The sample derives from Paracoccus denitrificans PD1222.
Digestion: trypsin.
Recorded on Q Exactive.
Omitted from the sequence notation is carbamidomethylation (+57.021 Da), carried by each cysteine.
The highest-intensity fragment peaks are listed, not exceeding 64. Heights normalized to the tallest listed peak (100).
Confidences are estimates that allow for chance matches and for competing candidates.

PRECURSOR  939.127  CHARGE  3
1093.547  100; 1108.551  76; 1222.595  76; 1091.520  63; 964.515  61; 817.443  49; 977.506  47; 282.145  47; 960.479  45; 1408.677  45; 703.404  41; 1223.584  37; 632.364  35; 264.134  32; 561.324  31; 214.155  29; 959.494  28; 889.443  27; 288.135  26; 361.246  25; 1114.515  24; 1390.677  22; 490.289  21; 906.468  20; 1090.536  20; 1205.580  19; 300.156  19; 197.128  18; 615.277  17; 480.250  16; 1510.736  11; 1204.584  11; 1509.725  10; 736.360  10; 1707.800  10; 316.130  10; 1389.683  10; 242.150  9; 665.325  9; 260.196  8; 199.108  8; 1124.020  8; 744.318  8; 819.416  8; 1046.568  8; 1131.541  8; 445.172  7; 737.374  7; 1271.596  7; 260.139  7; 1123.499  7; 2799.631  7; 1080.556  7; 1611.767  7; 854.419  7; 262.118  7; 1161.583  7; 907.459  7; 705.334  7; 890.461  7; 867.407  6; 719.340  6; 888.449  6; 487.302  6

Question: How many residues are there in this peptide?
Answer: 25 residues long.

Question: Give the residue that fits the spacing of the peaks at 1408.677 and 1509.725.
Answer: The distance between the peaks is 101.048, which fits the residue mass of threonine (T), 101.048.

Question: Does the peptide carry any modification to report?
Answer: The answer is no.

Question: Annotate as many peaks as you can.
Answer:
y2 260.196
y3 361.246
y4 490.289
y5 561.324
y6 632.364
y7 703.404
y8 817.443
y9 964.515
y10 1093.547
y11 1222.595
y12 1408.677
y13 1509.725
y15 1707.800
y15^2 854.419
b2 242.150
b6 736.360
b8 906.468
b9 977.506
b10 1108.551
b11 1205.580
y11-H2O 1204.584
b6-NH3 719.340
b8-H2O 888.449
b8-NH3 889.443
b9-H2O 959.494
b9-NH3 960.479
b9-H2O^2 480.250
b10-H2O 1090.536
b10-NH3 1091.520
b13-H2O 1389.683
b13-NH3 1390.677
a2 214.155
a10 1080.556
int. PT 199.108
int. TW-CO 260.139
int. FN 262.118
int. PTT-H2O 282.145
int. TW 288.135
int. PTT 300.156
int. WE 316.130
int. WEE 445.172
int. PTTWE 615.277
int. PTTWEE 744.318
y13 13C 1510.736

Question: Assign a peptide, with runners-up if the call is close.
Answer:
#1 QILDEHGIAMPTTWEEFNAAAETLK: high